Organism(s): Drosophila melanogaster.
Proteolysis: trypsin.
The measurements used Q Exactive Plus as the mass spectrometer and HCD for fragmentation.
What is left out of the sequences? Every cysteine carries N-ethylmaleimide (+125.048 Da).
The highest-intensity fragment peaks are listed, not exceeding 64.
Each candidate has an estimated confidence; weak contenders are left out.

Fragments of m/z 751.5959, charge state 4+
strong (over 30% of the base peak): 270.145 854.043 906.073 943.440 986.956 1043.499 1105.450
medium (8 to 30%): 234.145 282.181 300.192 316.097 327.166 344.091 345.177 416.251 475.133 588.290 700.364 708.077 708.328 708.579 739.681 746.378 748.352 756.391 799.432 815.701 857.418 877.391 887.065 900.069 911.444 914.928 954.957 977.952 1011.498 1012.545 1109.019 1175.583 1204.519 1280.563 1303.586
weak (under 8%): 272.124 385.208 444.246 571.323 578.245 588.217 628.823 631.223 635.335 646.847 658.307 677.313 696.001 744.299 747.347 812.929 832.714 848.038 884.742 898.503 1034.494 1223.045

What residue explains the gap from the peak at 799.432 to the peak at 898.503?
gap=99.071; residue=valine (V); residue mass=99.068

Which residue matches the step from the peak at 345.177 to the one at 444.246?
Gap of 99.069 observed, consistent with residue mass 99.068 for valine (V).

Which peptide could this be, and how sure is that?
{"SSLGVDCMLSGDSDM(+15.99)KSHNVVESLHSK": "firm"}

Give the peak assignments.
[(234.145, "y2"), (270.145, "b3-H2O"), (272.124, "int. GVD"), (316.097, "int. DC-CO"), (327.166, "b4-H2O"), (344.091, "int. DC"), (345.177, "b4"), (385.208, "int. LGVD"), (416.251, "a5"), (444.246, "b5"), (475.133, "int. DCM"), (571.323, "y5"), (588.217, "int. DCML"), (658.307, "y18+++"), (696.001, "y19+++"), (700.364, "y6"), (708.077, "y25++++"), (708.328, "y25++++ iso1"), (708.579, "y25++++ iso2"), (739.681, "y20+++"), (756.391, "y13++"), (799.432, "y7"), (815.701, "y21+++"), (854.043, "y22+++"), (857.418, "y15++"), (887.065, "y23+++"), (898.503, "y8"), (906.073, "y24+++"), (911.444, "y17-CH4SO++"), (914.928, "y16++"), (943.440, "y17++"), (954.957, "y18-CH4SO++"), (977.952, "y18-H2O++"), (986.956, "y18++"), (1011.498, "y19-CH4SO++"), (1012.545, "y9"), (1034.494, "y19-H2O++"), (1043.499, "y19++"), (1109.019, "y20++"), (1223.045, "y21++"), (1280.563, "y22++")]